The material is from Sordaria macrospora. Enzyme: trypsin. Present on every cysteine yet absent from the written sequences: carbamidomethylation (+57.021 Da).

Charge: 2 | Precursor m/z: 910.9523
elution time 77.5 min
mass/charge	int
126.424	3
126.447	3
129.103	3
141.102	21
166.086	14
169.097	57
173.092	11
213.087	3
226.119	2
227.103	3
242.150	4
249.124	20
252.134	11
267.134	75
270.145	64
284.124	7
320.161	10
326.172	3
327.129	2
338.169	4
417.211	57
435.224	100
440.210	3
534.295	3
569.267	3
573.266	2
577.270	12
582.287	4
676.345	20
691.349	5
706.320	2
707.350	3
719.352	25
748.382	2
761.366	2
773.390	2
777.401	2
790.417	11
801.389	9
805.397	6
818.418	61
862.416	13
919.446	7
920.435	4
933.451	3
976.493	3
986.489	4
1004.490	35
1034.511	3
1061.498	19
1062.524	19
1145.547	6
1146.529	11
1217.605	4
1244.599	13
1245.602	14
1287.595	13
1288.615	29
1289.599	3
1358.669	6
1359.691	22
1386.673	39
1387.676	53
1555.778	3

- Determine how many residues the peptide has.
  It contains 17 residues.

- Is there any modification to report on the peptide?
  No, there is none to report.

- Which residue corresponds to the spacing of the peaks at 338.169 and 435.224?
  The gap equals 97.055 and corresponds to proline (P), which has a residue mass of 97.053.

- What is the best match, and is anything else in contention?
  AAPDNLHVWGPEVPATF [99%]

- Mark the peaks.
  y4+ (435.224); y2+ (267.134); internal PAT (270.145); b8+ (818.418); y4-H2O+ (417.211); internal AP (169.097); b13+ 13C (1387.676); b13+ (1386.673); b9+ (1004.490); b7+ (719.352); internal AP-CO (141.102); internal PDNLHV (676.345); y2-H2O+ (249.124); b10+ (1061.498); y1+ (166.086); b12+ (1287.595); internal PDNLH (577.270); internal PAT-H2O (252.134); a8+ (790.417); internal AT (173.092); y3-H2O+ (320.161); b8-NH3+ (801.389); internal APD (284.124); a7+ (691.349); b9-H2O+ (986.489); y3+ (338.169); b6+ (582.287); internal PEV (326.172); internal PD (213.087); internal PDNL (440.210); y5+ (534.295); internal PE (227.103); a9+ (976.493); internal PDN (327.129)

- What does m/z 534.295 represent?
  m/z 534.295, ion y5+, the last 5 residues (VPATF), charge 1+.

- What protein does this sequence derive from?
  VOC domain-containing protein (SMACR_03010, A0A8S8ZFN0), residues 309 to 325.

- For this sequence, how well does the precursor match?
  m/z calculated: 910.9519. Resulting error: +0.4 ppm.

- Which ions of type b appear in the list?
  b6, b7, b8, b9, b10, b12 and b13.